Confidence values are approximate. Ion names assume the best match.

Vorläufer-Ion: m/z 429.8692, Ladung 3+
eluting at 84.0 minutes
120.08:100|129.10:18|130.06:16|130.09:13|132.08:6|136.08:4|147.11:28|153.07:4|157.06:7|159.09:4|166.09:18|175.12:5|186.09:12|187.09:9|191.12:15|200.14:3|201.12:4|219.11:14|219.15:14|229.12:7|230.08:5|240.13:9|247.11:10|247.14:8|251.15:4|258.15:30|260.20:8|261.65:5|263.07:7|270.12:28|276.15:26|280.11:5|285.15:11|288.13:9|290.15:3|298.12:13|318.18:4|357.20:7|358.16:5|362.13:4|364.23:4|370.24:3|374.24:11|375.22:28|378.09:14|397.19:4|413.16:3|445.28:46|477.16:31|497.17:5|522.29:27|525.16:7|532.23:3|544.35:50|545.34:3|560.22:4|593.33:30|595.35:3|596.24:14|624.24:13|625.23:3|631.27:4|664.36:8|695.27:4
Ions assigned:
120.08 imm F
129.10 y1-H2O
130.09 y1-NH3
147.11 y1
201.12 internal VE-CO
219.11 a2
219.15 internal FV-CO
229.12 internal VE
247.11 b2
247.14 internal FV
258.15 y2-H2O
261.65 y4++
263.07 internal M[Oxidation]D
276.15 y2
290.15 internal FAA
318.18 internal AFV
362.13 b3
375.22 y3
477.16 b4
522.29 y4
525.16 internal M[Oxidation]DDF
593.33 y5
596.24 a5
624.24 b5
631.27 b6-CH4SO
664.36 y6
695.27 b6
Top candidate: VM[Oxidation]DDFAAFVEK
Confidence: firm, 99%
PTMs: oxidation on M2 | Monoisotopic mass: 1286.5853 Da | Mass error: +0.4 ppm | Intensity explained: 56% | Backbone bonds with an ion: 9 of 10 | Protein match: Albumin (ALB, P02768) | Location: 571-581 | Precursor neutral mass: 1286.586 Da

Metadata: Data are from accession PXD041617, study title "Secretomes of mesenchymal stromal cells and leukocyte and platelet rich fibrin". Taxonomy: Homo sapiens. Experimental condition: material: L-PRF conditioned medium; extract: conditioned medium, 3 kDa ultrafiltration. The digest was prepared with trypsin. Which instrument and fragmentation? LTQ Orbitrap Elite and HCD.